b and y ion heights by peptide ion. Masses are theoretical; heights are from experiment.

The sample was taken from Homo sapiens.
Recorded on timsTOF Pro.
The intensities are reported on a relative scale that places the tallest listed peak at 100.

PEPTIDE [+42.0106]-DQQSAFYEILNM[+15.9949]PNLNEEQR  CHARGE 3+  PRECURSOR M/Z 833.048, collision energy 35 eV
* 432.220   41 (y3)
* 500.246   68 (y8++)
* 561.263   45 (y4)
* 573.764   51 (y9++)
* 630.786   80 (y10++)
* 675.306   85 (y5)
* 687.328   72 (y11++)
* 719.299   36 (b6)
* 788.390   53 (y6)
* 882.363   16 (b7)
* 889.923   100 (y14++)
* 902.433   19 (y7)
* 963.457   46 (y15++)
* 999.485   86 (y8)
* 1011.405   48 (b8)
* 1146.521   39 (y9)
* 1237.573   33 (b10)
* 1260.564   42 (y10)
* 1351.616   34 (b11)
* 1498.652   54 (b12)

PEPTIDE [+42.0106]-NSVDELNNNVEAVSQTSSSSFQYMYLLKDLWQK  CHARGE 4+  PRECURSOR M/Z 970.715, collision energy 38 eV
* 343.161   34 (b3)
* 458.188   33 (b4)
* 700.315   100 (b6)

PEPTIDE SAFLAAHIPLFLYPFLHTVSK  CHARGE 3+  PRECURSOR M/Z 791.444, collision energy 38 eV
* 306.145   68 (b3)
* 406.227   66 (b8++)
* 419.229   68 (b4)
* 434.261   42 (y4)
* 454.753   84 (b9++)
* 464.766   77 (y8++)
* 490.266   67 (b5)
* 511.295   100 (b10++)
* 546.298   66 (y9++)
* 571.320   82 (y5)
* 584.829   46 (b11++)
* 684.404   43 (y6)
* 698.362   76 (b7)
* 722.903   49 (b13++)
* 811.446   53 (b8)
* 831.472   43 (y7)
* 908.499   47 (b9)
* 928.525   40 (y8)
* 977.551   36 (y17++)
* 1021.583   39 (b10)
* 1091.588   30 (y9)
* 1107.627   64 (y19++)
* 1168.651   48 (b11)
* 1281.735   7 (b12)
* 1444.799   25 (b13)
* 1561.878   53 (y13)

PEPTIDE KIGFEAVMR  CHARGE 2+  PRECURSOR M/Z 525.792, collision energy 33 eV
* 476.265   83 (y4)
* 605.308   94 (y5)
* 752.376   28 (y6)
* 809.397   100 (y7)
* 922.482   72 (y8)

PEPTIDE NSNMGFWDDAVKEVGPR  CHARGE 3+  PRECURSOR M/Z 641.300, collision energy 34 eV
* 343.203   75 (y6++)
* 428.256   53 (y8++)
* 485.769   72 (y9++)
* 543.283   79 (y10++)
* 557.304   47 (y5)
* 636.323   81 (y11++)
* 685.399   45 (y6)
* 709.857   67 (y12++)
* 738.367   100 (y13++)
* 784.468   17 (y7)
* 803.888   77 (y14++)
* 855.505   38 (y8)
* 860.909   46 (y15++)
* 904.425   56 (y16++)
* 970.532   50 (y9)
* 1085.559   90 (y10)
* 1271.638   37 (y11)
* 1475.728   6 (y13)

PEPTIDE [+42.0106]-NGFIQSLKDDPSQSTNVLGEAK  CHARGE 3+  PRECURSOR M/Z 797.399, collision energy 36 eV
* 347.193   33 (y3)
* 361.151   27 (b3)
* 404.214   33 (y4)
* 517.298   34 (y5)
* 602.293   57 (b5)
* 615.820   100 (y12++)
* 616.366   39 (y6)
* 730.409   14 (y7)
* 730.847   20 (y14++)
* 831.457   50 (y8)
* 918.489   27 (y9)
* 937.450   54 (b17++)
* 1045.531   43 (b9)
* 1046.548   57 (y10)
* 1133.580   23 (y11)
* 1160.558   14 (b10)
* 1230.632   21 (y12)
* 1344.643   42 (b12)
* 1460.686   45 (y14)

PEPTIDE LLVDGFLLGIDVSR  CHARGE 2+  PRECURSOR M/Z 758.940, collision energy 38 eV
* 227.175   55 (b2)
* 326.244   29 (b3)
* 361.219   45 (y3)
* 441.271   87 (b4)
* 476.246   79 (y4)
* 498.292   66 (b5)
* 589.330   72 (y5)
* 645.361   80 (b6)
* 646.352   100 (y6)
* 758.445   71 (b7)
* 759.436   99 (y7)
* 871.529   67 (b8)
* 872.520   70 (y8)
* 1019.588   33 (y9)
* 1076.610   36 (y10)
* 1191.637   47 (y11)
* 1290.705   22 (y12)
* 1403.789   32 (y13)

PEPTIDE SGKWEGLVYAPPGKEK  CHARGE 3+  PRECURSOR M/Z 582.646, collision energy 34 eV
* 276.155   30 (y2)
* 459.235   29 (b4)
* 461.272   74 (y4)
* 558.325   93 (y5)
* 645.299   31 (b6)
* 655.377   100 (y6)
* 726.414   52 (y7)
* 737.390   7 (y13++)
* 758.383   70 (b7)
* 857.452   27 (b8)
* 889.478   15 (y8)
* 1020.515   49 (b9)

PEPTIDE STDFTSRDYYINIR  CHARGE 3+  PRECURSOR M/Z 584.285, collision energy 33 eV
* 515.330   85 (y4)
* 600.312   79 (y9++)
* 650.836   93 (y10++)
* 678.393   45 (y5)
* 724.370   53 (y11++)
* 781.884   100 (y12++)
* 832.407   61 (y13++)
* 841.457   65 (y6)
* 910.390   19 (b8)
* 956.484   41 (y7)
* 1236.517   29 (b10)

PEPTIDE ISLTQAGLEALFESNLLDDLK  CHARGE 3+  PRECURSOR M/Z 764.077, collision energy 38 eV
* 260.197   12 (y2)
* 358.713   63 (y6++)
* 375.224   45 (y3)
* 415.255   40 (b4)
* 490.251   91 (y4)
* 543.314   57 (b5)
* 603.335   99 (y5)
* 614.351   38 (b6)
* 671.372   57 (b7)
* 716.419   54 (y6)
* 784.456   67 (b8)
* 830.462   100 (y7)
* 913.499   46 (b9)
* 917.494   39 (y8)
* 984.536   91 (b10)
* 1046.536   39 (y9)
* 1097.620   33 (b11)
* 1193.605   36 (y10)
* 1377.726   37 (y12)

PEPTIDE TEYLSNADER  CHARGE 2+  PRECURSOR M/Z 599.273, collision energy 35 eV
* 231.098   19 (b2)
* 304.162   38 (y2)
* 394.161   39 (b3)
* 490.226   21 (y4)
* 604.269   77 (y5)
* 691.301   100 (y6)
* 779.357   22 (b7)
* 804.385   45 (y7)
* 967.448   60 (y8)
* 1096.491   32 (y9)

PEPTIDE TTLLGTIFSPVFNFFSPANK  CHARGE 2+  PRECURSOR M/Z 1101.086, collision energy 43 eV
* 429.246   84 (y4)
* 516.278   87 (y5)
* 587.340   53 (b6)
* 700.424   100 (b7)
* 810.414   71 (y7)
* 847.492   69 (b8)
* 934.524   46 (b9)
* 1267.647   52 (y11)
* 1354.679   87 (y12)
* 1501.747   59 (y13)

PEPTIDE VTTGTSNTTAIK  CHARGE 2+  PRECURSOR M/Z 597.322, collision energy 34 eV
* 432.282   63 (y4)
* 647.372   50 (y6)
* 734.404   50 (y7)
* 835.452   67 (y8)
* 892.473   100 (y9)
* 993.521   17 (y10)
* 1094.569   72 (y11)

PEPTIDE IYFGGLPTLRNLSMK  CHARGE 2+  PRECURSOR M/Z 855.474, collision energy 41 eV
* 365.185   88 (y3)
* 651.350   54 (b6)
* 748.403   100 (b7)
* 748.413   22 (y6)
* 849.451   26 (b8)
* 861.497   65 (y7)
* 962.535   63 (b9)
* 1059.598   61 (y9)
* 1229.703   64 (y11)